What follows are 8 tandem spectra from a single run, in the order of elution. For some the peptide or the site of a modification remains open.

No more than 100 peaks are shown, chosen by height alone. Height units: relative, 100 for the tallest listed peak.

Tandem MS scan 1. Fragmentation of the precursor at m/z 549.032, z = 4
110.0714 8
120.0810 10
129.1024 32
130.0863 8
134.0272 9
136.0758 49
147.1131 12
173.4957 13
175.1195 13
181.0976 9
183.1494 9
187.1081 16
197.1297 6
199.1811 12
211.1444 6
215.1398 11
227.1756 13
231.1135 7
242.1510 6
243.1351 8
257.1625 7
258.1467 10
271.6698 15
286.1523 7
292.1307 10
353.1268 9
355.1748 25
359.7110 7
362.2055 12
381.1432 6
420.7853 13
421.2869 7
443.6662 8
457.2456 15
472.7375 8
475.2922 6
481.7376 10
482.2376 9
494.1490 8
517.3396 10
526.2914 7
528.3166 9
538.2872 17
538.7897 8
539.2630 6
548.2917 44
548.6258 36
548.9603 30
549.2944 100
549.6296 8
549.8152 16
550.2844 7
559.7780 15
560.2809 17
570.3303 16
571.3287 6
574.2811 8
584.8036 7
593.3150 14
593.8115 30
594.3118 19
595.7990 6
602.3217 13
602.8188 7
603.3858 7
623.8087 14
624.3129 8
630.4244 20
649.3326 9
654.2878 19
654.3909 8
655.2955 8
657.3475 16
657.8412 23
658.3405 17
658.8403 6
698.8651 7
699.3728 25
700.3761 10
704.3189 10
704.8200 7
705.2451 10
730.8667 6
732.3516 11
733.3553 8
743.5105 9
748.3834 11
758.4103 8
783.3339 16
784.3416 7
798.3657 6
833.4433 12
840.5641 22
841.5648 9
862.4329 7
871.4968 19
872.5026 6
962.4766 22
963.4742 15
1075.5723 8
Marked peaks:
129.1024 → y1-18
130.0863 → y1-17
136.0758 → Y immonium
147.1131 → y1
257.1625 → y2-18
258.1467 → y2-17
359.7110 → y6^2+
362.2055 → y3
457.2456 → b4
472.7375 → y8-18^2+
475.2922 → y4
481.7376 → y8^2+
482.2376 → y8^2+ M+1
538.2872 → y9^2+
538.7897 → y9^2+ M+1
559.7780 → b9^2+
560.2809 → b9^2+ M+1
570.3303 → b5
571.3287 → b5 M+1
593.3150 → y10-18^2+
593.8115 → y10-17^2+
594.3118 → y10-17^2+ M+1
602.3217 → y10^2+
602.8188 → y10^2+ M+1
603.3858 → y5
657.3475 → y11-18^2+
657.8412 → y11-17^2+
658.3405 → y11-17^2+ M+1
658.8403 → y11-17^2+ M+2
699.3728 → b6
700.3761 → b6 M+1
833.4433 → y7
862.4329 → b7
962.4766 → y8
963.4742 → y8 M+1
1075.5723 → y9
Match: AAK[Carboxymethyl]QLEYQQLEDDKLSQK, leaning, 70%

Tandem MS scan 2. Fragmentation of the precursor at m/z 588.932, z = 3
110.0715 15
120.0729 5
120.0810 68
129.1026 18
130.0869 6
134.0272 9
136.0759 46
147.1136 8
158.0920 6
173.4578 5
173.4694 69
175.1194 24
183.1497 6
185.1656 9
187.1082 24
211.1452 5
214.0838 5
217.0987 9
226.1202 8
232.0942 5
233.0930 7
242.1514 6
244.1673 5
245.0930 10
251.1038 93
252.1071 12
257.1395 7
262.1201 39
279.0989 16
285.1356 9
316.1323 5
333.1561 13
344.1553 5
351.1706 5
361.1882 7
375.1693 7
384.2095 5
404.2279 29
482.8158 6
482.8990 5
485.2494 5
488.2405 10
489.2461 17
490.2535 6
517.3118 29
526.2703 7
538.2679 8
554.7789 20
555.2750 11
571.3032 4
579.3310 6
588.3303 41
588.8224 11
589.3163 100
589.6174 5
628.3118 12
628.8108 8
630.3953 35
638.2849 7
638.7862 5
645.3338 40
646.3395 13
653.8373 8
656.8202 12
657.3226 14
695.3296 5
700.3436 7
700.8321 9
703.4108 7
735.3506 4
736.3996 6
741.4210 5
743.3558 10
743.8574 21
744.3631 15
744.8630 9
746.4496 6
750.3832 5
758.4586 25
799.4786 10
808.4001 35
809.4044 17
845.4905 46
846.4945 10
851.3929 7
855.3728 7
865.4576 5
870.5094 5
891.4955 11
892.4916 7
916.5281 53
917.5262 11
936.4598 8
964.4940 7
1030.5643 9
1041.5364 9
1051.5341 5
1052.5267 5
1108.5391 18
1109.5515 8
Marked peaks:
120.0810 → F immonium
136.0759 → Y immonium
158.0920 → y1-17
175.1194 → y1
214.0838 → int(SSG-18)
232.0942 → int(SSG)
251.1038 → a2
252.1071 → a2 M+1
262.1201 → int(GFG)
279.0989 → b2
344.1553 → y3-17
361.1882 → y3
489.2461 → y4
490.2535 → y4 M+1
526.2703 → y9^2+
554.7789 → y10^2+
628.3118 → y11^2+
628.8108 → y11^2+ M+1
645.3338 → y6
646.3395 → y6 M+1
656.8202 → y12^2+
657.3226 → y12^2+ M+1
700.3436 → y13^2+
735.3506 → y14-17^2+
743.8574 → y14^2+
744.3631 → y14^2+ M+1
744.8630 → y14^2+ M+2
808.4001 → y7
809.4044 → y7 M+1
1051.5341 → y9
1108.5391 → y10
1109.5515 → y10 M+1
Match: DYSSGFGGK[Carboxymethyl]YGVQADR, leaning, 75%

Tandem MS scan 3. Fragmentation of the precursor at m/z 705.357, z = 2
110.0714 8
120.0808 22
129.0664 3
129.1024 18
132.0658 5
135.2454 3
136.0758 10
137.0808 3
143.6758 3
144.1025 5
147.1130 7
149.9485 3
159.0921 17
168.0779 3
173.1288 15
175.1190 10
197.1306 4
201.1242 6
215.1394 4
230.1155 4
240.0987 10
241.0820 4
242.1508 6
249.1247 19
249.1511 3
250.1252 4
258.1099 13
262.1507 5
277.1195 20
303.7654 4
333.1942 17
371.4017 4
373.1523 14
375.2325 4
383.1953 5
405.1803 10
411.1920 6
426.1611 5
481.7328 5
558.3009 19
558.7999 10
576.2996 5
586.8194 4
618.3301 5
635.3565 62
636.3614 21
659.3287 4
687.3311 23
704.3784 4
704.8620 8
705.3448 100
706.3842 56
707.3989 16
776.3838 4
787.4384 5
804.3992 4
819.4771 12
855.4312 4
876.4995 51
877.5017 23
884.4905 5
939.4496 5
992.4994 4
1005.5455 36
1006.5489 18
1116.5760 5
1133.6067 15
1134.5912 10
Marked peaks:
120.0808 → F immonium
136.0758 → Y immonium
137.0808 → Y immonium M+1
173.1288 → int(LS-28)
175.1190 → y1
201.1242 → int(LS)
230.1155 → int(EQ-28)
240.0987 → int(EQ-18)
242.1508 → int(GLA)
249.1247 → a2
250.1252 → a2 M+1
258.1099 → int(EQ)
262.1507 → y2
277.1195 → b2
375.2325 → y3
405.1803 → b3
558.3009 → y10-18^2+
558.7999 → y10-18^2+ M+1
618.3301 → y5-17
635.3565 → y5
636.3614 → y5 M+1
819.4771 → y7
876.4995 → y8
877.5017 → y8 M+1
1005.5455 → y9
1006.5489 → y9 M+1
1116.5760 → y10-17
1133.6067 → y10
Match: FEQEGLAPYLSR, confident, 99%
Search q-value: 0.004; Protein: Bifunctional ligase/repressor BirA (birA, P06709)

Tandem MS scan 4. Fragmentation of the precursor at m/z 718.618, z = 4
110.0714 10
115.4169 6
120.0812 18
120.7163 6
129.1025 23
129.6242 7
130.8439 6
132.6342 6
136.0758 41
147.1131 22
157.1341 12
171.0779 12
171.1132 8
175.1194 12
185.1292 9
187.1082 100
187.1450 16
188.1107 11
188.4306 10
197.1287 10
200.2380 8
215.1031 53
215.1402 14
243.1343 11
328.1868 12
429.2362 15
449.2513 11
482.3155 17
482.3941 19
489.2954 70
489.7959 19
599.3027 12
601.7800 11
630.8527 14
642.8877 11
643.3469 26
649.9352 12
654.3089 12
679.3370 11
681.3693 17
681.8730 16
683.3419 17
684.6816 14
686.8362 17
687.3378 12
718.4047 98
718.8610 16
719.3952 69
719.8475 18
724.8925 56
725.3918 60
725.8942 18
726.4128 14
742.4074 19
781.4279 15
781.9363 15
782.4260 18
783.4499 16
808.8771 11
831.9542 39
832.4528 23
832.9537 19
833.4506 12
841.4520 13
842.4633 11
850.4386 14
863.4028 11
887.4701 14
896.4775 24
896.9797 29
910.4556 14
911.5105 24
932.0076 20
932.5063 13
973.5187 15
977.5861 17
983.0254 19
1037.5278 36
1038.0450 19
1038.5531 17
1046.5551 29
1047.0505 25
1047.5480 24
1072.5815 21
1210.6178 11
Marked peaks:
110.0714 → H immonium
129.1025 → y1-18
136.0758 → Y immonium
147.1131 → y1
187.1082 → a2
187.1450 → int(LT-28)
188.1107 → a2 M+1
197.1287 → int(LT-18)
215.1031 → b2
215.1402 → int(LT)
328.1868 → b3
429.2362 → b4
599.3027 → b6-18
630.8527 → y11^2+
681.3693 → y12^2+
681.8730 → y12^2+ M+1
724.8925 → y13^2+
725.3918 → y13^2+ M+1
725.8942 → y13^2+ M+2
781.4279 → y14^2+
781.9363 → y14^2+ M+1
831.9542 → y15^2+
832.4528 → y15^2+ M+1
832.9537 → y15^2+ M+2
833.4506 → y15^2+ M+3
887.4701 → y16-18^2+
896.4775 → y16^2+
896.9797 → y16^2+ M+1
932.0076 → y17^2+
932.5063 → y17^2+ M+1
973.5187 → y18-18^2+
1037.5278 → y20-18^2+
1038.0450 → y20-17^2+
1038.5531 → y20-17^2+ M+1
1046.5551 → y20^2+
1047.0505 → y20^2+ M+1
1047.5480 → y20^2+ M+2
Match: DVLTSTYGATAETLSTSTTTHVTK[Carboxymethyl]TVK, doubtful, 35%

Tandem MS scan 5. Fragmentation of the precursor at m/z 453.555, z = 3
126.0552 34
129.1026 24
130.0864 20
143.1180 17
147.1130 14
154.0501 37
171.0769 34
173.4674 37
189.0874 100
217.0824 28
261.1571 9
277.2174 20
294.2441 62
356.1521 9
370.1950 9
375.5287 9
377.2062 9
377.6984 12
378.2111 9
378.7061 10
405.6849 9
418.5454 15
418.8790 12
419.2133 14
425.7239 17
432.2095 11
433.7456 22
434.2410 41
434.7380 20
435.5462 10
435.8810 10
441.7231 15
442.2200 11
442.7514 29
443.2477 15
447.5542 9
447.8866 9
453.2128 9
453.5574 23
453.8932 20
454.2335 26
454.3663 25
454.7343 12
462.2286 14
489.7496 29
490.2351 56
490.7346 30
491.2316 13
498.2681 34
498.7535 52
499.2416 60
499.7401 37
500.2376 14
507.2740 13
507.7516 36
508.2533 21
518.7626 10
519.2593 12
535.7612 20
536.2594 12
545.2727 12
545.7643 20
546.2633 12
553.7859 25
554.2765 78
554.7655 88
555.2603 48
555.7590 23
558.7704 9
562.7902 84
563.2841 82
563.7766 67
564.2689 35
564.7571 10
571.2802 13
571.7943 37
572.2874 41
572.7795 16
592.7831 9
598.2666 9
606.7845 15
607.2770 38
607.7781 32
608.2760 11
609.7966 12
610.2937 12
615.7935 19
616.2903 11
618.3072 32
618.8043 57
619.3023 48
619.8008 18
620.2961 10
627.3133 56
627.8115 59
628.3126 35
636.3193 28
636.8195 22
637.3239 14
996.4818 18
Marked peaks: -
Match: no peptide assigned

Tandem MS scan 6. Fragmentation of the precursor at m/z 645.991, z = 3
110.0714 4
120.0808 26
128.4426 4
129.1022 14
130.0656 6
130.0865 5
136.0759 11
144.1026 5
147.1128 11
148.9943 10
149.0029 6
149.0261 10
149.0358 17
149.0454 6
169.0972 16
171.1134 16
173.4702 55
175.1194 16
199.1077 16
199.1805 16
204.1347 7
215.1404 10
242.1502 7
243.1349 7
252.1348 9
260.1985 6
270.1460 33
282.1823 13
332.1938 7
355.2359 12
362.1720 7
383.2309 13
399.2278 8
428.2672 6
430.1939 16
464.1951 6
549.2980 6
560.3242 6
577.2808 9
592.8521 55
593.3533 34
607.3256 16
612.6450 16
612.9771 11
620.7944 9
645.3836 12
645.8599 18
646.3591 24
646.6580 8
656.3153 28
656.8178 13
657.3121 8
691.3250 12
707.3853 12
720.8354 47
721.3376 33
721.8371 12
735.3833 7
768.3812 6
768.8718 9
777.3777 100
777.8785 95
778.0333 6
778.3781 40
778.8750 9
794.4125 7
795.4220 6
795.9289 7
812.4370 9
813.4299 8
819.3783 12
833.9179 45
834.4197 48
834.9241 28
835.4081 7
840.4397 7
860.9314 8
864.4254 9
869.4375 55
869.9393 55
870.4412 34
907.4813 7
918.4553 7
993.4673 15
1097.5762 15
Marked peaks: -
Match: unknown

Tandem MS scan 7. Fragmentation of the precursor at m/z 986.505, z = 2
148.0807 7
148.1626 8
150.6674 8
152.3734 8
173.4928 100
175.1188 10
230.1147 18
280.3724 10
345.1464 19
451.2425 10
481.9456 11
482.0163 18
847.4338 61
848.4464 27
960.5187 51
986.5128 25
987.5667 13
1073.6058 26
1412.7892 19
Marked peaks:
175.1188 → y1
230.1147 → b2
345.1464 → b3
847.4338 → y7
960.5187 → y8
986.5128 → parent^2+
1073.6058 → y9
1412.7892 → y12
Match: TQDASGPELILPAS[Formyl]IEFR, doubtful, 35%

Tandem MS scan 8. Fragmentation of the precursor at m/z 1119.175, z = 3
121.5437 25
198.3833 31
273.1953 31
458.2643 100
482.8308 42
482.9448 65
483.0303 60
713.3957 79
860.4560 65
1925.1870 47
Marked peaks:
458.2643 → y4
713.3957 → y7
860.4560 → y8
Match: IGFPETTEEELEEIASENSDC[Carboxymethyl]IFPSAPDVK with an M+1 precursor, tentative, 60%

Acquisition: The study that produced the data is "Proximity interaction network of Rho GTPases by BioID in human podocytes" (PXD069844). Source species: Homo sapiens. The sample: material: immortalized podocytes, streptavidin pulldown; treatment: BioID bait Rac1; genotype: wild type. Proteins were cut into peptides with trypsin. The instrument used was Orbitrap Fusion.